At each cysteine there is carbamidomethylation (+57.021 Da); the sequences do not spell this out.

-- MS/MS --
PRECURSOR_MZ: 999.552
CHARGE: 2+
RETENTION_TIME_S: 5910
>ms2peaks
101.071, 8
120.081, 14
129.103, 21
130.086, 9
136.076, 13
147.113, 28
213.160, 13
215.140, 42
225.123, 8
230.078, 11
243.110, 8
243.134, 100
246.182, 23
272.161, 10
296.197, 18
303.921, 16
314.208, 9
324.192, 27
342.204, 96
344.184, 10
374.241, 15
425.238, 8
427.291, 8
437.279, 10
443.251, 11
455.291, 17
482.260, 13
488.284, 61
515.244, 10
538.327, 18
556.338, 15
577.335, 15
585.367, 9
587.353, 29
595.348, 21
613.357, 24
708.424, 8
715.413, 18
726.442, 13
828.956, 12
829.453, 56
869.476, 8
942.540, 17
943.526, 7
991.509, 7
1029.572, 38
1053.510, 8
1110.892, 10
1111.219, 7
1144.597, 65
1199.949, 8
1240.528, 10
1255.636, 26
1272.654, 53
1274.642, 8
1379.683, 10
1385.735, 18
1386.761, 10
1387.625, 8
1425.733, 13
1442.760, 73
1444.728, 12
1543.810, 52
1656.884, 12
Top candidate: ELVLTGLQDSLNQVNQVK
Confidence: 0.99
Elemental formula: C86H148N24O30 | Calculated mass: 1997.0793 Da | Matched intensity: 81% | Source protein: CAP-Gly domain-containing linker protein 1 (Clip1, Q922J3) | Location: 782-799 | Stretches of unproven order: E1-L2
Annotated peaks:
243.134 → b2
342.204 → b3
1442.760 → y13
1144.597 → y10
488.284 → y4
829.453 → y7
1272.654 → y11
1543.810 → y14
215.140 → a2
1029.572 → y9
587.353 → y5
147.113 → y1
324.192 → b3-H2O
1255.636 → y11-NH3
613.357 → b6
246.182 → y2
595.348 → b6-H2O
129.103 → y1-H2O
715.413 → y6
1385.735 → y12
538.327 → b5-H2O
455.291 → b4
942.540 → y8
556.338 → b5
374.241 → y3
726.442 → b7
213.160 → LV internal
1425.733 → y13-NH3
828.956 → y15++
1656.884 → y15
272.161 → LTG internal
437.279 → b4-H2O
314.208 → a3
130.086 → y1-NH3
708.424 → b7-H2O
427.291 → a4
225.123 → b2-H2O
243.110 → NQ internal
101.071 → imm. Q
869.476 → y16-H2O++

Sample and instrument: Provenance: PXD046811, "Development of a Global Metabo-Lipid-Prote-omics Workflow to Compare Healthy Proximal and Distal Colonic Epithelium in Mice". The material is from Mus musculus. MTBE/MeOH/NH4Cl extraction; protein pellet lysed in urea, reduced, alkylated, trypsin digested, C18 desalted; nanoLC Q Exactive HF-X, DDA, positive mode. Sample details: genotype: wild type; health: healthy. Protease: trypsin. The measurements used Q Exactive HF-X as the mass spectrometer and HCD for fragmentation.